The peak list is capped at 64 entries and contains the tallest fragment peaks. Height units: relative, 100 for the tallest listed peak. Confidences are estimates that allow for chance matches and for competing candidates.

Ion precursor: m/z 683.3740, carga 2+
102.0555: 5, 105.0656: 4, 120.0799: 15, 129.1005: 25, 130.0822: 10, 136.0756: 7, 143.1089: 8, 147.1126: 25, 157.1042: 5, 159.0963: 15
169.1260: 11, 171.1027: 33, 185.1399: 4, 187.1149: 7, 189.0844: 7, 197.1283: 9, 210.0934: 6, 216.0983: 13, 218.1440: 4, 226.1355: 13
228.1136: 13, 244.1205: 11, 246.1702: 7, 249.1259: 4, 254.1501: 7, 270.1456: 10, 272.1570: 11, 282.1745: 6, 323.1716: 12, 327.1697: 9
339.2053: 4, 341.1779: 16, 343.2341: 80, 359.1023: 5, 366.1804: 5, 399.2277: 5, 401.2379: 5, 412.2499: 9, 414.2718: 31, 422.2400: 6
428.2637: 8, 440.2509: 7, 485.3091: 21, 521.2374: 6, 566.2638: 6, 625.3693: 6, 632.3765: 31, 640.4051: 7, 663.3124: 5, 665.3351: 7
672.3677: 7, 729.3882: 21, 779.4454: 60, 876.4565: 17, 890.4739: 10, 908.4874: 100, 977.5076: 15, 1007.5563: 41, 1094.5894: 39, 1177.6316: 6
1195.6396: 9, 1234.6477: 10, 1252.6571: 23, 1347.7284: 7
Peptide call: LGTSVEFFAAPVK (99%)
Mods: none; Monoisotopic mass: 1364.7340 Da; Precursor error: -0.4 ppm; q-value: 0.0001; Precursor neutral mass: 1364.733 Da
Peaks accounted for:
- 147.1126: y1
- 343.2341: y3
- 414.2718: y4
- 485.3091: y5
- 632.3765: y6
- 779.4454: y7
- 908.4874: y8
- 1007.5563: y9
- 1094.5894: y10
- 1195.6396: y11
- 1252.6571: y12
- 272.1570: b3
- 890.4739: y8-H2O
- 1177.6316: y11-H2O
- 1234.6477: y12-H2O
- 254.1501: b3-H2O
- 341.1779: b4-H2O
- 440.2509: b5-H2O
- 197.1283: internal-PV
- 339.2053: internal-AAPV
- 366.1804: internal-FFA
- 102.0555: E immonium
- 120.0799: F immonium

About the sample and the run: Digestion protease: trypsin.